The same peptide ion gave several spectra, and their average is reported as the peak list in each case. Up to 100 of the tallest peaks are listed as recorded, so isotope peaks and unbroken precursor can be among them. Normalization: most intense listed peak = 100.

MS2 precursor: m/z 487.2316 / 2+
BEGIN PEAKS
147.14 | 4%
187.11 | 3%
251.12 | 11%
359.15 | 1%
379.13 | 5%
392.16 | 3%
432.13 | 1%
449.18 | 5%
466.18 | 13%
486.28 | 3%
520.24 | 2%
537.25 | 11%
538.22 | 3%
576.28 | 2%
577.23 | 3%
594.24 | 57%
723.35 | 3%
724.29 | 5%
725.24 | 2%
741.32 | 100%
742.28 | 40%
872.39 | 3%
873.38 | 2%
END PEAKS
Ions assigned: y3 (379.13), y4 (466.18), y5 (537.25), y6 (594.24), y7 (741.32), y8 (872.39), y4-NH3 (449.18), y5-NH3 (520.24), y6-H2O (576.28), y7-H2O (723.35), y7-NH3 (724.29), y5+i (538.22), y7-NH3+i (725.24), y7+i (742.28), y8+i (873.38)
Ranking: {"TMFGASGFR": "99%"}
Calculated monoisotopic mass: 972.4487 Da; Matched intensity: 90%

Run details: This sample is of Zea mays origin. Dissociation method: HCD. MS2 resolution: low (0.5 m/z tolerance).